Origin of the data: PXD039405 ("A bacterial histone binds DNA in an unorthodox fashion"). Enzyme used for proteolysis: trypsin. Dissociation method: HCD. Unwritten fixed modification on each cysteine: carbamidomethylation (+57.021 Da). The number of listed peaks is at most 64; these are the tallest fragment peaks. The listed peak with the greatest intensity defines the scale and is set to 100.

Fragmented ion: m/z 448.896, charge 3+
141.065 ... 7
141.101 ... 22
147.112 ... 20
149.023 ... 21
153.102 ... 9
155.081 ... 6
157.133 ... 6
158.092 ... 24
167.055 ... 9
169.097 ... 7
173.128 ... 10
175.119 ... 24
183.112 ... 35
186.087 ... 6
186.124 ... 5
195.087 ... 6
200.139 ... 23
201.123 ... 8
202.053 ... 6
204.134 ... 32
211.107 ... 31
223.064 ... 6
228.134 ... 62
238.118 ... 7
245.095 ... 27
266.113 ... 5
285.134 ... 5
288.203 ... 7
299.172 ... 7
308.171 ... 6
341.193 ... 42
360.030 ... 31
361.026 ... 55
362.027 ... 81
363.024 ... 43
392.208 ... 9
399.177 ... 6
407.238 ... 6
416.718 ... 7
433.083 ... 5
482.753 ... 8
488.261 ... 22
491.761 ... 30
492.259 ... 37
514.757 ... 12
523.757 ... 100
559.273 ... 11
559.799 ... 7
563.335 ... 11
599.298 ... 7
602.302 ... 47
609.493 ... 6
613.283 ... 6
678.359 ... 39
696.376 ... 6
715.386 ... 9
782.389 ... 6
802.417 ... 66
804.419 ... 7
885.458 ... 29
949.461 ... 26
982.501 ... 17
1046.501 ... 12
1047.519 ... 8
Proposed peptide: LNAPM[Oxidation]SLNFHGK
Conf.: 99%
Mods: oxidation on M5
Formula: C59H93N17O17S
Calculated mass: 1343.6656 Da
Backbone bonds with an ion: 10 of 11
Fragment assignments: {"523.757": "y9^2+", "802.417": "y7", "228.134": "b2", "602.302": "y5", "341.193": "y3", "183.112": "SL-H2O internal", "204.134": "y2", "211.107": "b2-NH3", "885.458": "y8-CH4SO", "245.095": "PM[Oxidation] internal", "949.461": "y8", "158.092": "NA-CO internal", "200.139": "a2", "141.101": "AP-CO internal", "488.261": "y4", "147.112": "y1", "982.501": "y9-CH4SO", "514.757": "y9-H2O^2+", "1046.501": "y9", "559.273": "y10^2+", "173.128": "SL-CO internal", "715.386": "y6", "201.123": "SL internal", "299.172": "b3", "169.097": "AP internal", "399.177": "NFH internal", "186.087": "NA internal", "195.087": "HG internal", "285.134": "FH internal", "186.124": "y2-H2O"}